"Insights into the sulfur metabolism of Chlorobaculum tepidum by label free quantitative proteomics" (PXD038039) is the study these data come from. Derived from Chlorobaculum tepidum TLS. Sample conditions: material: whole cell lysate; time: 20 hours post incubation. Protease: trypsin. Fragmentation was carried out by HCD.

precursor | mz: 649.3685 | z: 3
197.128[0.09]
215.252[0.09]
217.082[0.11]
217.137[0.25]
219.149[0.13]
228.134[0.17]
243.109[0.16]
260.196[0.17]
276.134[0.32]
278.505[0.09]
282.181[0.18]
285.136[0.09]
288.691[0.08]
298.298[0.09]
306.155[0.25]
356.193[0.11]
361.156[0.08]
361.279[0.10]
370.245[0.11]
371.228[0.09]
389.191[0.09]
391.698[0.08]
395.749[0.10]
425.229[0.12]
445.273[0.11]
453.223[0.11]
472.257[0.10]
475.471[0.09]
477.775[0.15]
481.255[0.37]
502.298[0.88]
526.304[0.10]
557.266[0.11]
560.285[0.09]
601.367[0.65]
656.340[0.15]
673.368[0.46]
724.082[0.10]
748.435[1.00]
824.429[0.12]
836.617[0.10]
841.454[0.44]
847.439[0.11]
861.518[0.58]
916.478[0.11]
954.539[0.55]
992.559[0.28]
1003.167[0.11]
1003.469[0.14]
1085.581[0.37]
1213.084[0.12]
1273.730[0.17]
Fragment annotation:
228.13,internal-QV
243.11,internal-GGQ
260.20,y2
276.13,b2
282.18,internal-IPA
356.19,internal-QVQ
370.25,y3-H2O
371.23,y3-NH3
445.27,y4
502.30,y5
526.30,internal-PALML
560.29,b5
601.37,y6
656.34,b6-NH3
673.37,b6
748.44,y7
824.43,b8-NH3
841.45,b8
861.52,y8
954.54,b9
992.56,y9
1085.58,b10
1273.73,y12
Candidates:
1. FQVQGIPALMLFVGGQLK - very high, 99%
Modified residues: none | Chemical formula: C92H148N22O22S | Precursor mass error: -1.2 ppm | Explained intensity: 67% | Cleavages seen: 11 of 17 | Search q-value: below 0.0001 | Organism: Chlorobaculum tepidum | Neutral mass: 1945.084 Da | Residues the ladder does not order: F1-Q2, V3-G5, P7-A8, G15-Q16, L17-K18